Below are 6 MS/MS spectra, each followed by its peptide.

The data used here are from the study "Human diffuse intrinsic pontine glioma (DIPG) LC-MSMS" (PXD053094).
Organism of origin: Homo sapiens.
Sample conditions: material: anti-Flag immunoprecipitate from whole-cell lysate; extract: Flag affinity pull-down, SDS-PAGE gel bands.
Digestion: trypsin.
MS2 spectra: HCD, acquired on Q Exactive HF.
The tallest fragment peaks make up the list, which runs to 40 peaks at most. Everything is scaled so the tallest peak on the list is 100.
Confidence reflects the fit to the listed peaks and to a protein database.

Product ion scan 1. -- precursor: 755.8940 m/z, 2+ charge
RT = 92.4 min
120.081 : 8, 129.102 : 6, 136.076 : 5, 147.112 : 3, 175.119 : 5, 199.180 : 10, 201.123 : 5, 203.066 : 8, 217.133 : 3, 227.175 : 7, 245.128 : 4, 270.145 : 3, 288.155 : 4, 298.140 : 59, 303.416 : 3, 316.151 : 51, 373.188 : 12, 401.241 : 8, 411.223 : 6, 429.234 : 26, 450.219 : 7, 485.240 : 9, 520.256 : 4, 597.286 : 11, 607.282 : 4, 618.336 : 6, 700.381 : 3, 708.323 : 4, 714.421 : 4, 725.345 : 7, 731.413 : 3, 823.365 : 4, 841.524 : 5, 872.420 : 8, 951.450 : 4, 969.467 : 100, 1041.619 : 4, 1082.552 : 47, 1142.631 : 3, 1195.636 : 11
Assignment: DSLILPFQFSSEK
Confidence in the match: 0.99
Calculated mass: 1509.7715 Da
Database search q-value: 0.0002
Peaks accounted for: 969.467 y8, 298.140 b3-18, 316.151 b3, 1082.552 y9, 429.234 b4, 373.188 int(PFQ), 1195.636 y10, 597.286 y5, 199.180 int(LI-28), 485.240 y8^2, 401.241 a4, 203.066 b2, 120.081 F immonium, 872.420 y7, 450.219 y4, 725.345 y6, 227.175 int(LI), 411.223 b4-18, 129.102 y1-18, 201.123 int(SL), 951.450 y8-18, 708.323 y6-17, 245.128 int(PF), 288.155 a3, 520.256 int(PFQF), 217.133 int(PF-28), 147.112 y1

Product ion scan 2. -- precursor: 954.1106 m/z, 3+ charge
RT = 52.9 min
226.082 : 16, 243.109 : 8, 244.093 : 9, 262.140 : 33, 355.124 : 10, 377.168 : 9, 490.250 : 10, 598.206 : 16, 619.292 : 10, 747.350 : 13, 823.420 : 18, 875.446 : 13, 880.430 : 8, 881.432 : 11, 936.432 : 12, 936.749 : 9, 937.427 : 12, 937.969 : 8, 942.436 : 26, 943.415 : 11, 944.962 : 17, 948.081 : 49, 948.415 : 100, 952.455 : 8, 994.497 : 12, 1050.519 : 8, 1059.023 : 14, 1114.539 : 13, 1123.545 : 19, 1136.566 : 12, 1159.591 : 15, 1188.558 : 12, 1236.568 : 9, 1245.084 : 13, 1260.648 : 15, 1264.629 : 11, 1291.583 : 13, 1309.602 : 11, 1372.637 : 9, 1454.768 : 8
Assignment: QNENEEENLDKEQTGNLKQELDDK
Confidence in the match: 0.99
Calculated mass: 2859.3006 Da
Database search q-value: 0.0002
Peaks accounted for: 262.140 y2, 1123.545 y19^2, 823.420 y14^2, 226.082 b2-17, 598.206 b5-17, 1159.591 y10, 1260.648 y11, 1059.023 y18^2, 1245.084 y21^2, 875.446 y7, 1291.583 b22-17^2, 1114.539 y19-18^2, 747.350 y6, 994.497 y17^2, 1309.602 y22^2, 355.124 b3-17, 490.250 y4, 619.292 y5, 244.093 int(NE), 377.168 y3, 1236.568 y21-17^2, 1050.519 y18-17^2, 243.109 b2

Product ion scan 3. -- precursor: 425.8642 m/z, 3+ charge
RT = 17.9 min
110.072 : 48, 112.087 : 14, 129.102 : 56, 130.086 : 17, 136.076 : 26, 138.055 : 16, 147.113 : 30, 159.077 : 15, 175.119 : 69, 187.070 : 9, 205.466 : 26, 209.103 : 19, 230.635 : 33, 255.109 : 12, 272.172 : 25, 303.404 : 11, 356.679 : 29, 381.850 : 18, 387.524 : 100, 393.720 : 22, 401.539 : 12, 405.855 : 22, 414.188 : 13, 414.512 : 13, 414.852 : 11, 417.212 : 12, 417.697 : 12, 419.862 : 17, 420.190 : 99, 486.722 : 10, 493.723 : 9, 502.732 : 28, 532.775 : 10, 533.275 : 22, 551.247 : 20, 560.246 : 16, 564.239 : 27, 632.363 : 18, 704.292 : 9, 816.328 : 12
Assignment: DRYEHDRER
Confidence in the match: 0.95
Calculated mass: 1274.5752 Da
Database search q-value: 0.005
Peaks accounted for: 387.524 y8^3, 420.190 parent-17^3, 175.119 y1, 110.072 H immonium, 230.635 y3^2, 356.679 y5^2, 502.732 y7^2, 564.239 b4, 136.076 Y immonium, 419.862 parent-18^3, 112.087 R-17 immonium, 816.328 b6, 255.109 b2-17, 486.722 b7^2, 493.723 y7-18^2

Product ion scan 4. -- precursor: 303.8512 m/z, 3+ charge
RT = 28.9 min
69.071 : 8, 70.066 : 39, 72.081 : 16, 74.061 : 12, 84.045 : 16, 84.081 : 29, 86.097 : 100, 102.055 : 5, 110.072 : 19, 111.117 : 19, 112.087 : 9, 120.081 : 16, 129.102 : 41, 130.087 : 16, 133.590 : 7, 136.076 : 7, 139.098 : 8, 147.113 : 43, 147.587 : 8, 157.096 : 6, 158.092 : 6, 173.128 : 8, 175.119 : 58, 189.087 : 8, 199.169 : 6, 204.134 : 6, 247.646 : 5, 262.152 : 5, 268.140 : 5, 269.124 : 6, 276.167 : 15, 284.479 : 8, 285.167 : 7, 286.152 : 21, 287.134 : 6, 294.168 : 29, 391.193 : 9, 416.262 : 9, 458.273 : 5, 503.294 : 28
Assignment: RHISIQR
Confidence in the match: 0.95
Calculated mass: 908.5304 Da
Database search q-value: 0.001
Peaks accounted for: 86.097 L/I immonium, 175.119 y1, 294.168 b2, 503.294 y4, 286.152 y2-17, 110.072 H immonium, 84.045 Q-17 immonium, 416.262 y3, 112.087 R-17 immonium, 147.587 b2^2, 285.167 y2-18, 158.092 y1-17, 247.646 b4^2

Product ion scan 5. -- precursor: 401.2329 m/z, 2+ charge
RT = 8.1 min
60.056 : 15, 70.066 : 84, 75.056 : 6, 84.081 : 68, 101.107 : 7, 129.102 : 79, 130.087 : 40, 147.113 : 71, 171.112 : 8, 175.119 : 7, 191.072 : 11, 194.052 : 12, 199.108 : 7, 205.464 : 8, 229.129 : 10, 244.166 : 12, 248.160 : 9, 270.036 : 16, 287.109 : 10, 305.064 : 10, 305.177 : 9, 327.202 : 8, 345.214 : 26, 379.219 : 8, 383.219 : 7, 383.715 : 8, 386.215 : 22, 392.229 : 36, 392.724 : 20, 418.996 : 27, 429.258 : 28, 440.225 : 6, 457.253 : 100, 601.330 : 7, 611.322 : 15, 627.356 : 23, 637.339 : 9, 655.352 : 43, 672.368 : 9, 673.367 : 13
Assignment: RTQAPTK
Confidence in the match: 0.98
Calculated mass: 800.4505 Da
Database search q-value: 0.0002
Peaks accounted for: 457.253 b4, 70.066 P immonium, 129.102 y1-18, 147.113 y1, 84.081 K-17 immonium, 655.352 b6, 130.087 y1-17, 392.229 parent-18^2, 429.258 a4, 345.214 y3, 627.356 a6, 386.215 b3, 392.724 parent-17^2, 229.129 b4^2, 248.160 y2, 637.339 b6-18, 171.112 int(PT-28), 327.202 y3-18, 199.108 int(PT), 101.107 K immonium, 440.225 b4-17

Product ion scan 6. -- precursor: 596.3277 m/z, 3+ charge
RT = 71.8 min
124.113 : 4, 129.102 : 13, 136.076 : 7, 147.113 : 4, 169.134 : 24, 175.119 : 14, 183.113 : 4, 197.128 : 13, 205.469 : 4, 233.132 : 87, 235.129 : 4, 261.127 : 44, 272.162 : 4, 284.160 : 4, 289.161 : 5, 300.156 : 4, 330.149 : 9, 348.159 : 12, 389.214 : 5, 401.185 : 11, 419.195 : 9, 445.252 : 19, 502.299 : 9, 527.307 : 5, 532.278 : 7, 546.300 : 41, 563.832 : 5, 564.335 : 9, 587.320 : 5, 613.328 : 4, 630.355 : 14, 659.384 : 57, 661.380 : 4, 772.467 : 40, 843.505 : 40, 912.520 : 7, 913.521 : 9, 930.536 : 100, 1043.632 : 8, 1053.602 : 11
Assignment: LKGELIEM[Oxidation]NLQIVDR
Confidence in the match: 0.90
Calculated mass: 1785.9659 Da
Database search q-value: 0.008
Peaks accounted for: 630.355 y5, 175.119 y1, 502.299 y4, 389.214 y3, 613.328 y5-17